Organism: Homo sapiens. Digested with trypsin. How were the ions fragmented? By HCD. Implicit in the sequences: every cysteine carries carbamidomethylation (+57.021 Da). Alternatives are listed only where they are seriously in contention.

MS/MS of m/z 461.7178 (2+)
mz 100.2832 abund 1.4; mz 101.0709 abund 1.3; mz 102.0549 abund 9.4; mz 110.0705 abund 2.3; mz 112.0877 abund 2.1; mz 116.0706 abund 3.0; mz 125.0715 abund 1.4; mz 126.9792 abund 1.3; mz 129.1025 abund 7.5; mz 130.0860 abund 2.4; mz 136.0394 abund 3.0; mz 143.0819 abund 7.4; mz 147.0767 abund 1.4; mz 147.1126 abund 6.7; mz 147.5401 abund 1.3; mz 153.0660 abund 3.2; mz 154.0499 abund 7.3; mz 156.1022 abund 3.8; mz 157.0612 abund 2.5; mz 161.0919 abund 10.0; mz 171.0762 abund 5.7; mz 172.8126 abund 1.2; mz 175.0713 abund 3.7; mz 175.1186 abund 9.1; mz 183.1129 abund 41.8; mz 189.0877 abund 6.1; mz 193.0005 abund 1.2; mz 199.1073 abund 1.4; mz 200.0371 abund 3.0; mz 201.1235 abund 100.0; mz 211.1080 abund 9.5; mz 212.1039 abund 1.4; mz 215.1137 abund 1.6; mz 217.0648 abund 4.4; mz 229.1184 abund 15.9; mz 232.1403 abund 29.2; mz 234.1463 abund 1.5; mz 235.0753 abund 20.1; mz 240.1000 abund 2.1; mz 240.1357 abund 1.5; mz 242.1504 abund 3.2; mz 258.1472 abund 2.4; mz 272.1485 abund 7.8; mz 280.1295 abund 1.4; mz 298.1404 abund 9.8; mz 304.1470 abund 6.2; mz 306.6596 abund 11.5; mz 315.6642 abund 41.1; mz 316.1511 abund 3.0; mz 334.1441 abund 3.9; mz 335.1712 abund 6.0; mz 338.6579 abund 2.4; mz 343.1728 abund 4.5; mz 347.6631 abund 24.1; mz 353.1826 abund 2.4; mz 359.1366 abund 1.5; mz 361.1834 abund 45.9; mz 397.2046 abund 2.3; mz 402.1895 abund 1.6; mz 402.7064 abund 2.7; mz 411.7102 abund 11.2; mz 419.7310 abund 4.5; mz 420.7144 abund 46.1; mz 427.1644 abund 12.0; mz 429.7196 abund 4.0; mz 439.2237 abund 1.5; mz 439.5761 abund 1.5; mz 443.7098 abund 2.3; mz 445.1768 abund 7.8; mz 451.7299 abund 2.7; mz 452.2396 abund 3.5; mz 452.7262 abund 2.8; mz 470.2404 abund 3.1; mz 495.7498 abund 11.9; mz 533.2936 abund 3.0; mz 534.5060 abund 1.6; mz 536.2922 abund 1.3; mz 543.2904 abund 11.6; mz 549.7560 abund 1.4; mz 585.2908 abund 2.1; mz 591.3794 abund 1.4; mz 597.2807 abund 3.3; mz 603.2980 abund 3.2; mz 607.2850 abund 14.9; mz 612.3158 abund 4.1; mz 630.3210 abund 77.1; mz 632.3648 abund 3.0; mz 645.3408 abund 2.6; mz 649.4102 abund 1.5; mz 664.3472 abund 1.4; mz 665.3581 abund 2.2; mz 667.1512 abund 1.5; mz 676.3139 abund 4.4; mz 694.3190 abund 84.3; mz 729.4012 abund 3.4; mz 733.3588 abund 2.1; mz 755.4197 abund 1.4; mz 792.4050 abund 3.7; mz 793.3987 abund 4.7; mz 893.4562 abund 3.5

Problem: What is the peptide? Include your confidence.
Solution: EVSM(ox)VEGR [99%]

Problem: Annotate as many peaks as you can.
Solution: 102.0549 -> a1 | 112.0877 -> immonium R-NH3 | 175.1186 -> y1 | 201.1235 -> a2 | 211.1080 -> b2-H2O | 215.1137 -> y2-NH3 | 217.0648 -> internal SM(ox)-H2O | 229.1184 -> b2 | 232.1403 -> y2 | 235.0753 -> internal SM(ox) | 272.1485 -> y5-CH4SO²⁺ | 298.1404 -> b3-H2O | 304.1470 -> y5²⁺ | 315.6642 -> y6-CH4SO²⁺ | 316.1511 -> b3 | 334.1441 -> internal VSM(ox) | 338.6579 -> y6-H2O²⁺ | 343.1728 -> y3-H2O | 347.6631 -> y6²⁺ | 361.1834 -> y3 | 429.7196 -> precursor-CH4SO²⁺ | 445.1768 -> b4-H2O | 543.2904 -> y5-CH4SO | 607.2850 -> y5 | 630.3210 -> y6-CH4SO | 676.3139 -> y6-H2O | 694.3190 -> y6